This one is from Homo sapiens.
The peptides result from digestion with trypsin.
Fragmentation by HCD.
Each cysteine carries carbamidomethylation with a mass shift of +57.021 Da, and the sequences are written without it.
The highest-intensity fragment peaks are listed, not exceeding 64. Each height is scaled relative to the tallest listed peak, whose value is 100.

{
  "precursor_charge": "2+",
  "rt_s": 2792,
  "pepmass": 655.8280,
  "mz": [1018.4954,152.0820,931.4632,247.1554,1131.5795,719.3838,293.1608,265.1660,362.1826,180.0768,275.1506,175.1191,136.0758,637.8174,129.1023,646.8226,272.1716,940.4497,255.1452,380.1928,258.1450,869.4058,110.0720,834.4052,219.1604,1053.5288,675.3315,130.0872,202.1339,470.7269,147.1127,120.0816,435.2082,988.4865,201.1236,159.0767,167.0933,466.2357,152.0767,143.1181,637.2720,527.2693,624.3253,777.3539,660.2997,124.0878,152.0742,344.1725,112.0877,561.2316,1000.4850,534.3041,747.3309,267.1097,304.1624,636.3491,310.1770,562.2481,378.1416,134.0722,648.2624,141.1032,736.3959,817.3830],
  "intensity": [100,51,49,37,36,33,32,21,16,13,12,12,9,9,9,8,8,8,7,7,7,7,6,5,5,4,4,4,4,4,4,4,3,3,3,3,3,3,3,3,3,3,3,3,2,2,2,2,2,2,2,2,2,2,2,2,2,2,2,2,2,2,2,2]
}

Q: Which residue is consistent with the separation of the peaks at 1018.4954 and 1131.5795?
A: Here the gap is 113.0841, a match for leucine or isoleucine (L/I) with its residue mass of 113.0841.

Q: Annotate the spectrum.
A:
175.1191 → y1 +R
272.1716 → y2 +P
534.3041 → y4 +YV
719.3838 → y6 +GQ
834.4052 → y7 +D
931.4632 → y8 +P
466.2357 → y8++
1018.4954 → y9 +S
1131.5795 → y10 +L
180.0768 → b1 +(ac)-H
293.1608 → b2 +L
380.1928 → b3 +S
777.3539 → b7
255.1452 → y2-NH3
817.3830 → y7-NH3
1000.4850 → y9-H2O
275.1506 → b2-H2O
362.1826 → b3-H2O
152.0820 → a1
265.1660 → a2
646.8226 → prec-H2O++
201.1236 → internal-LS
561.2316 → internal-PDGQY
660.2997 → internal-PDGQYV
110.0720 → immonium H
112.0877 → immonium R-NH3
136.0758 → immonium Y

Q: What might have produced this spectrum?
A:
1. (ac)-HLSPDGQYVPR | 99%

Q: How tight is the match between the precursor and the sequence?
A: The error is 0.0 ppm, given a calculated m/z of 655.8280.

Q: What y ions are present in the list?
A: y1, y2, y4, y6, y7, y8, y9 and y10.

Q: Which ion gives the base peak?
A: m/z 1018.4954 is y9: the last 9 residues (SPDGQYVPR), charge 1+.

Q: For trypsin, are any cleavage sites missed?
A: No missed sites.